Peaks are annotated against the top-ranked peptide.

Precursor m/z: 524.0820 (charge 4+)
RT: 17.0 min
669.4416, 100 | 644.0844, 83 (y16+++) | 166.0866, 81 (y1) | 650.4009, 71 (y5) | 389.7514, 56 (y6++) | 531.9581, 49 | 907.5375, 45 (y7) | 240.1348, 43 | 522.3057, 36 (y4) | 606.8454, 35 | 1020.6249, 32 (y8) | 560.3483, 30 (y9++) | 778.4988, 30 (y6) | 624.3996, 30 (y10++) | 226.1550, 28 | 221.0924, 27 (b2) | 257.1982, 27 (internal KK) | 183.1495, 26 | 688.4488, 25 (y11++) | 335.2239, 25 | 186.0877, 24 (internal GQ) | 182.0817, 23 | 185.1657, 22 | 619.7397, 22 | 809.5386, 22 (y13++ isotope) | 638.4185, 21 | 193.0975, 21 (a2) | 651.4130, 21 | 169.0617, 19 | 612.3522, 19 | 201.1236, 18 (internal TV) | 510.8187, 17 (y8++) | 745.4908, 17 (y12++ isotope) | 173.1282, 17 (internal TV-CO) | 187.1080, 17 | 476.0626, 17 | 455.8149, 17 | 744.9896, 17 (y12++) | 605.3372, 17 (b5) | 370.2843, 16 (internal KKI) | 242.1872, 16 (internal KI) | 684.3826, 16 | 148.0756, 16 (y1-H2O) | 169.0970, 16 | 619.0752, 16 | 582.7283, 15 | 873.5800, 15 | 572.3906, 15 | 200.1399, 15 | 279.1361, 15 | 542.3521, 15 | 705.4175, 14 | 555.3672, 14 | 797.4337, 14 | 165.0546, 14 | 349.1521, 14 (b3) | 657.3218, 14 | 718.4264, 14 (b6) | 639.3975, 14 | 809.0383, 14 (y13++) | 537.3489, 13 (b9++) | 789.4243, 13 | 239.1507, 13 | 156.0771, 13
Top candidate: YGQKKIKKVIEKKRTVF (almost certain)
Monoisotopic mass: 2092.2885 Da | Mass error: +5.0 ppm | Explained intensity: 52% | Cleavages seen: 14 of 16 | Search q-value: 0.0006 | Protein match: Penicillin-binding protein activator LpoB (NITMOv2_3177, A0A0K2GF46) | Location: 187-203 | Order not fixed by the main ion series: R14-V16

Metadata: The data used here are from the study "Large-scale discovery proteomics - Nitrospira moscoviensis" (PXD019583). Species sampled: Nitrospira moscoviensis. Experimental condition: strain: M-1; genome: NZ_CP011801.1; material: cells; medium: NOB mineral salts medium with nitrite; setting: membrane bioreactor, steady state; extract: membrane protein fraction (DDM solubilised). The proteins had been digested by chymotrypsin. Measured on Q Exactive.